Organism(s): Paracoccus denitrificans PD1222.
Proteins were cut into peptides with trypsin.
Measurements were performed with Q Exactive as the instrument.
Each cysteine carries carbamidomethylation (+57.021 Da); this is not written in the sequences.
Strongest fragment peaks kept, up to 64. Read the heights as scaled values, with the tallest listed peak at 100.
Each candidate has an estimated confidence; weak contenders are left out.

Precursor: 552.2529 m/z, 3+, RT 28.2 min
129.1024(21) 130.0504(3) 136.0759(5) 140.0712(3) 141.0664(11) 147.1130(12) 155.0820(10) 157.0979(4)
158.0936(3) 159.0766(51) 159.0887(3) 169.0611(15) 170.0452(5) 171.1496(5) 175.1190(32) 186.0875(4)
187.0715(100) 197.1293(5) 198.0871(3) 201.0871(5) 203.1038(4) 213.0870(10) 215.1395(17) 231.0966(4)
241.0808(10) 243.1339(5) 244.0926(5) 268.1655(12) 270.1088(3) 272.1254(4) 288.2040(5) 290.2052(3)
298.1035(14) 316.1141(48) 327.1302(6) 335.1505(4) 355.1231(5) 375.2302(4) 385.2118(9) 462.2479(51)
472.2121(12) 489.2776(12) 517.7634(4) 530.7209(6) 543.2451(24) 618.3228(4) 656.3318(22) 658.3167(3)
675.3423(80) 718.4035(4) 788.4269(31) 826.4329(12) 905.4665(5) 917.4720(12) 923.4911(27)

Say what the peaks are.
internal PG (155.0820), y1-NH3 (158.0936), a2 (159.0766), b2-H2O (169.0611), y1 (175.1190), b2 (187.0715), internal ET-CO (203.1038), internal ET-H2O (213.0870), internal ET (231.0966), b3 (244.0926), internal PGL (268.1655), y4^2 (272.1254), internal GEE-H2O (298.1035), internal GEE (316.1141), y2 (335.1505), b4-H2O (355.1231), y6^2 (385.2118), y8^2 (462.2479), y3 (472.2121), y9-H2O^2 (517.7634), y4 (543.2451), y5 (656.3318), y7 (826.4329), y8 (923.4911)

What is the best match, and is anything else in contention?
#1 EGGEETEPGLIAHCR 99%

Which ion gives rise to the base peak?
m/z 187.0715 is identified as b2, representing the first 2 residues (EG), charge 1+.

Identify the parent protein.
3-methylmercaptopropionyl-CoA ligase (Pden_1108, A1B122), residues 495 to 509.

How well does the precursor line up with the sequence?
Calculation gives m/z 552.2545, hence an error of -2.9 ppm.